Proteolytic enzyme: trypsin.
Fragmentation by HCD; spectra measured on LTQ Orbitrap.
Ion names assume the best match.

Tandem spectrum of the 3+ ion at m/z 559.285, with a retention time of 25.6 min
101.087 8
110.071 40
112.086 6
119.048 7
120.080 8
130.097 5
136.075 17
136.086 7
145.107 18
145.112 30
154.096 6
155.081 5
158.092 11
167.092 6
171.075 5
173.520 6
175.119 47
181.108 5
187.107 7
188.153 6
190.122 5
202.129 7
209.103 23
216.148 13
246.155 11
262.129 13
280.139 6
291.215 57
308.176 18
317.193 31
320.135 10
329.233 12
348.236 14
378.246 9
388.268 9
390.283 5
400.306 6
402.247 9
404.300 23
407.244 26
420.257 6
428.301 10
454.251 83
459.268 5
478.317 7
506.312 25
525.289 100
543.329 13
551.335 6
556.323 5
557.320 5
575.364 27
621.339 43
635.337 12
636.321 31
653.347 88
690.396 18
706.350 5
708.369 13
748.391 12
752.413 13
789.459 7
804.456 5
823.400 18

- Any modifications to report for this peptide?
  Yes, the peptide carries an iTRAQ 4-plex tag on the N-terminus.

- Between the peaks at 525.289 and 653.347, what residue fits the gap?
  Here the gap is 128.058, a match for glutamine (Q) with its residue mass of 128.059.

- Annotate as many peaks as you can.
  175.119: y1; 246.155: y2; 317.193: y3; 454.251: y4; 525.289: y5; 653.347: y6; 752.413: y7; 308.176: b1; 407.244: b2; 506.312: b3; 621.339: b4; 708.369: b5; 823.400: b6; 158.092: y1-NH3; 636.321: y6-NH3; 478.317: a3; 181.108: int(AH-CO); 209.103: int(AH); 280.139: int(AHA); 110.071: immonium H; 112.086: immonium R-NH3; 136.075: immonium Y

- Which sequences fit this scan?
  * [+144.1021]-YVVDSDTVQAHAAR, confident, 99%

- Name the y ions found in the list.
  y1, y2, y3, y4, y5, y6 and y7.

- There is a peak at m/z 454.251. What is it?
  Assignment for m/z 454.251: y4, i.e. the last 4 residues (HAAR), charge 1+.

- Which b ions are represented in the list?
  b1, b2, b3, b4, b5 and b6.

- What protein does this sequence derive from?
  Synaptopodin-2 (SYNPO2, Q9UMS6), residues 886 to 899.